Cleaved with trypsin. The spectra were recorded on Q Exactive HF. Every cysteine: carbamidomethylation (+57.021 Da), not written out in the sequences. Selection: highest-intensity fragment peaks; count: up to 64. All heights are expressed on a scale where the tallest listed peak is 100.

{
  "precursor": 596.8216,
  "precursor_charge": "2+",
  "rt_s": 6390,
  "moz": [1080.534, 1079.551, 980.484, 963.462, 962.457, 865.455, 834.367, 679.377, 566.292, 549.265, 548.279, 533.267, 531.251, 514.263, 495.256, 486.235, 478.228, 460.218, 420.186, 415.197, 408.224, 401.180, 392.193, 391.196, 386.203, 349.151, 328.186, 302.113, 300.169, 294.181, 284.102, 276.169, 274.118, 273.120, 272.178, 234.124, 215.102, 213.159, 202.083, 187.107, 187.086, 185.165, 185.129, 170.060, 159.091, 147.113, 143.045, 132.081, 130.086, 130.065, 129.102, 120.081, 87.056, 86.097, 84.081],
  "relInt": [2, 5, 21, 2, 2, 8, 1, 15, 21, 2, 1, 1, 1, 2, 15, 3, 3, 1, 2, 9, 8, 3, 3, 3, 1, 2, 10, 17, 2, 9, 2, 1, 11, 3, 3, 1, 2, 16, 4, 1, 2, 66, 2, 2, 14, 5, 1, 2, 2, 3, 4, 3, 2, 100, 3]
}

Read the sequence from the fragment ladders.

Neutral mass 1191.629 Da (precursor m/z 596.8216, 2+).

From a start of water plus a proton (19.018), the y ions read from the C-terminal end:
y1 147.113: +128.095 = K
y2 294.181: +147.068 = F
y3 408.224: +114.043 = N
y4 495.256: +87.032 = S
y5 566.292: +71.036 = A
y6 679.377: +113.085 = L/I
y7 865.455: +186.078 = W
y8 980.484: +115.029 = D
y9 1079.551: +99.067 = V
Last y ion to MH+: 113.08 = L/I

b ladder (N-terminus first), start = proton (1.007):
b2 213.159: +212.152 = a gap that fits L/I + V (order open)
b3 328.186: +115.027 = D
b4 514.263: +186.077 = W

Result: IVDWLASNFK, 1191.629 Da (calculated). Note that the steps do not separate L from I.

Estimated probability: 99%
What each peak is:
147.113 → y1
294.181 → y2
408.224 → y3
495.256 → y4
566.292 → y5
679.377 → y6
865.455 → y7
980.484 → y8
1079.551 → y9
213.159 → b2
328.186 → b3
514.263 → b4
129.102 → y1-H2O
130.086 → y1-NH3
276.169 → y2-H2O
391.196 → y3-NH3
478.228 → y4-NH3
548.279 → y5-H2O
549.265 → y5-NH3
963.462 → y8-NH3
185.165 → a2
185.129 → internal-LA
187.107 → internal-VD-CO
202.083 → internal-SN
215.102 → internal-VD
272.178 → internal-WL-CO
273.120 → internal-ASN
274.118 → internal-DW-CO
300.169 → internal-WL
302.113 → internal-DW
349.151 → internal-SNF
386.203 → internal-LASN
401.180 → internal-VDW
415.197 → internal-DWL
420.186 → internal-ASNF
486.235 → internal-DWLA
84.081 → immonium K-NH3
86.097 → immonium L/I
87.056 → immonium N
120.081 → immonium F
159.091 → immonium W